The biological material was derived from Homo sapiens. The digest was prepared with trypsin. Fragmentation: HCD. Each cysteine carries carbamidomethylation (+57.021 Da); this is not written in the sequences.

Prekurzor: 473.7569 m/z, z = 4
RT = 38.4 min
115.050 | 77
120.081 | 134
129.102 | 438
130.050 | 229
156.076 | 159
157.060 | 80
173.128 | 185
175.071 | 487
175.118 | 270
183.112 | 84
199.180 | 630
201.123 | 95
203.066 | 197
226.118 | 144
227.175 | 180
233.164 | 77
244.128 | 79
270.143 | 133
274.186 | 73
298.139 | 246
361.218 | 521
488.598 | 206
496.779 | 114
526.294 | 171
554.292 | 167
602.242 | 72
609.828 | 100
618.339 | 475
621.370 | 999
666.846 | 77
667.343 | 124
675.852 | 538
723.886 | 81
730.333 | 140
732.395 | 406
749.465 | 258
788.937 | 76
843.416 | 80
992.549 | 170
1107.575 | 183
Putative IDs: {"DSLLLDKDNEKFLSVR": "confident"}
Modifications: none
Chemical formula: C83H138N22O28
Calculated monoisotopic mass: 1891.0051 Da
Precursor mass error: -3.5 ppm
Share of listed intensity explained: 82%
Backbone bonds with an ion: 12 of 15
Organism: Homo sapiens
Measured neutral mass: 1890.998 Da
Stretches of unproven order: D1-S2, N9-E10, F12-L13
Explained peaks:
  621.370 y5
  199.180 int. LL-CO
  675.852 y11++
  361.218 y3
  175.071 a2
  618.339 y10++
  732.395 y12++
  175.118 y1
  749.465 y6
  298.139 b3-H2O
  488.598 y12+++
  203.066 b2
  173.128 int. SL-CO
  1107.575 y9
  227.175 int. LL
  526.294 y13+++
  992.549 y8
  554.292 y9++
  120.081 immonium F
  667.343 y11-NH3++
  496.779 y8++
  609.828 y10-NH3++
  201.123 int. SL
  183.112 int. SL-H2O
  723.886 y12-NH3++
  244.128 int. DK
  666.846 y11-H2O++
  788.937 y13++
  274.186 y2